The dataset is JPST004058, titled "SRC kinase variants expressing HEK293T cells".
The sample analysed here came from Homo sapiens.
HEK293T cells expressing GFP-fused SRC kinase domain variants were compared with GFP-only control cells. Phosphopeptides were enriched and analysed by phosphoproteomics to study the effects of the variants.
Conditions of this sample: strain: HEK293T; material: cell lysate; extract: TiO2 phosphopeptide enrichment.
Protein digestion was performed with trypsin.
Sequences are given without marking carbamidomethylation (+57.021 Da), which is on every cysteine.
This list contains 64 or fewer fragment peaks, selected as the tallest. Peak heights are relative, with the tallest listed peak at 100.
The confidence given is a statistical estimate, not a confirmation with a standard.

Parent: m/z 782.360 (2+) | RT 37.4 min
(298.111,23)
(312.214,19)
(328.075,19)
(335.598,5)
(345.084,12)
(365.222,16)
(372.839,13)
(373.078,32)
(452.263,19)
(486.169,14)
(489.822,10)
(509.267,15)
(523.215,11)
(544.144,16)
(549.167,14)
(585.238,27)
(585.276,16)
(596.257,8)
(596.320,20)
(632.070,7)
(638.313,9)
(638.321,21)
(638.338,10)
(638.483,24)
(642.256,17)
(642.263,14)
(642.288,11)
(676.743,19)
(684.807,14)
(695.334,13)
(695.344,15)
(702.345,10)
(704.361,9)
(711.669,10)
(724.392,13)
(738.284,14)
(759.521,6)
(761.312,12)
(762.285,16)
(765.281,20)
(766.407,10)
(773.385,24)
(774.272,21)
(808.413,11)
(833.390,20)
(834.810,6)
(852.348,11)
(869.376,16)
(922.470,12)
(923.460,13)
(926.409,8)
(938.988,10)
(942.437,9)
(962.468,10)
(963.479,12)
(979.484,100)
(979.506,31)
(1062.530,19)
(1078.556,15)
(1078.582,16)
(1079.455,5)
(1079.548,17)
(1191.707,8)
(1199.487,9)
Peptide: Y(ph)EIVGNLGEGTFGK
Confidence: 0.99
Not ruled out: nothing close
Formula: C67H103N16O25P
Theoretical neutral mass: 1562.7018 Da
Explained intensity: 35%
Organism: Homo sapiens
Precursor neutral mass: 1562.705 Da
Residues whose order the peaks leave open: Y1-E2, G10-K14
Identified fragments:
509.267	y5
638.313	y6
695.334	y7
808.413	y8
922.470	y9
979.484	y10
1078.556	y11
596.320	y12++
373.078	b2
486.169	b3
585.238	b4
642.256	b5
869.376	b7
926.409	b8
962.468	y10-NH3
738.284	b6-H2O
852.348	b7-NH3
345.084	a2